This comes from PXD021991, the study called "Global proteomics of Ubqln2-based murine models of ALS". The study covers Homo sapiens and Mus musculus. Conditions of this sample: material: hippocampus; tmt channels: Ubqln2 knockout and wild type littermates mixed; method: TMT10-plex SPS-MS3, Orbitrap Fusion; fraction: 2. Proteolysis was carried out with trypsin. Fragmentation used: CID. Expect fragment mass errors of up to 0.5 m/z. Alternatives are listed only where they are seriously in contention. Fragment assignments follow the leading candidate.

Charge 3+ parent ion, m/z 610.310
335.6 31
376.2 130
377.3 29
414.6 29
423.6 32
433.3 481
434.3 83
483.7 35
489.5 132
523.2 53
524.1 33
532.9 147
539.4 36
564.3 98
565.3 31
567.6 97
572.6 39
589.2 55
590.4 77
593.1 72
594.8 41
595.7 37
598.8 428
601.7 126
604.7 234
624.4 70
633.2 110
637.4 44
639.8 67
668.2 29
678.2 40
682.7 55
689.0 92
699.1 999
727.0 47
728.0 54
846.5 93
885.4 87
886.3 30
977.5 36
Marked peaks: 376.2 [y1], 377.3 [y1 M+1], 423.6 [b6++], 433.3 [y2], 434.3 [y2 M+1], 489.5 [b7++], 532.9 [b8++], 564.3 [y3], 565.3 [y3 M+1], 598.8 [y9++], 604.7 [precursor-H2O+++], 633.2 [b10++], 678.2 [y4], 699.1 [b11++], 846.5 [b6], 977.5 [b7]
Candidate: [+229.1629]-SEGETIMSSNMGK[+229.1629] [0.99]
Modified residues: a TMT 6/10/11-plex tag on the N-terminus and a TMT 6/10/11-plex tag on K13 | Calculated monoisotopic mass: 1827.9112 Da | Share of listed intensity explained: 70% | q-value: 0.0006 | Measured neutral mass: 1827.908 Da